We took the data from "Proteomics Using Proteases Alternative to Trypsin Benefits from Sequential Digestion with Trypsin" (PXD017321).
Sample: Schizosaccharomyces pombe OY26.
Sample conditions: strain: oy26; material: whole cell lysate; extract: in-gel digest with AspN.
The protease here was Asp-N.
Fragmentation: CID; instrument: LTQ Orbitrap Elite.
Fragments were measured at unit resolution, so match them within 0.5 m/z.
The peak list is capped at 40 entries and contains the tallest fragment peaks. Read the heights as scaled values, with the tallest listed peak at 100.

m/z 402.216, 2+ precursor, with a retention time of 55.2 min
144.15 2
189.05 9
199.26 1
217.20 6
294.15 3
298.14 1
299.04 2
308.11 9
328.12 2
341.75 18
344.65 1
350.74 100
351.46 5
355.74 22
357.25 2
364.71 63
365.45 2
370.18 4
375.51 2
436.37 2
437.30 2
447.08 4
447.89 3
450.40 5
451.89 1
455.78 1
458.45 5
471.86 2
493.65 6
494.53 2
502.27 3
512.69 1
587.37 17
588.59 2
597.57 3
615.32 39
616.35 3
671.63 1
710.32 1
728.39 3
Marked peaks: {"189.05": "a2 or y2", "217.20": "b2", "294.15": "y5++", "308.11": "b5++", "328.12": "b3-H2O", "355.74": "b6-H2O++", "364.71": "b6++", "458.45": "y4", "502.27": "b4", "587.37": "y5", "615.32": "b5", "616.35": "b5 iso1", "728.39": "b6"}
Interpretation: DTERLIG
Est. probability: 99%
Other contenders: none found
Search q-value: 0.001